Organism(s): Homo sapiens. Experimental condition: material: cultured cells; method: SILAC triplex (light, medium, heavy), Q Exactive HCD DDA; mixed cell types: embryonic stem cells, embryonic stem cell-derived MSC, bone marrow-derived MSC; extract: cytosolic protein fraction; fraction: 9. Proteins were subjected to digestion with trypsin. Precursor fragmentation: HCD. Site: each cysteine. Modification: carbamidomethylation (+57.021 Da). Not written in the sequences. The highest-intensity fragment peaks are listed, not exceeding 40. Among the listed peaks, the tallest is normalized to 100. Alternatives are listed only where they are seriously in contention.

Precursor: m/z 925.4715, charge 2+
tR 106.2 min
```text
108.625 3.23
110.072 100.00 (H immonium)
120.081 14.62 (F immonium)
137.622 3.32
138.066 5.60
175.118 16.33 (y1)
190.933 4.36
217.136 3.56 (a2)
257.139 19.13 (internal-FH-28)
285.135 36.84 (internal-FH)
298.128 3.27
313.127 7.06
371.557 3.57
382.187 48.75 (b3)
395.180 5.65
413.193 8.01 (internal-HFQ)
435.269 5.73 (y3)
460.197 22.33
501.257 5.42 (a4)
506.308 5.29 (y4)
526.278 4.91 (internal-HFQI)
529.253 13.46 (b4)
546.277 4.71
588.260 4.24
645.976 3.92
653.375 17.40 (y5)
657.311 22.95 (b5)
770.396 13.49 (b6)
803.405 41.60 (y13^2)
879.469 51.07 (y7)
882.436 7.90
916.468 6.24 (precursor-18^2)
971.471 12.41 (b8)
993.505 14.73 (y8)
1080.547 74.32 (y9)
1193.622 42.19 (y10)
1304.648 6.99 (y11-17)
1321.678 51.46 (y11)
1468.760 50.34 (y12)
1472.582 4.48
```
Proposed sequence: PFHFQISNPEFAFLR
Conf.: 0.99
Not ruled out: none in contention
Modifications: none
Elemental formula: C90H124N22O21
Precursor error: -1.5 ppm
Explained intensity: 89%
Bonds covered: 11 of 14
Order not shown by the fragments: P1-F2, P9-E10, F13-L14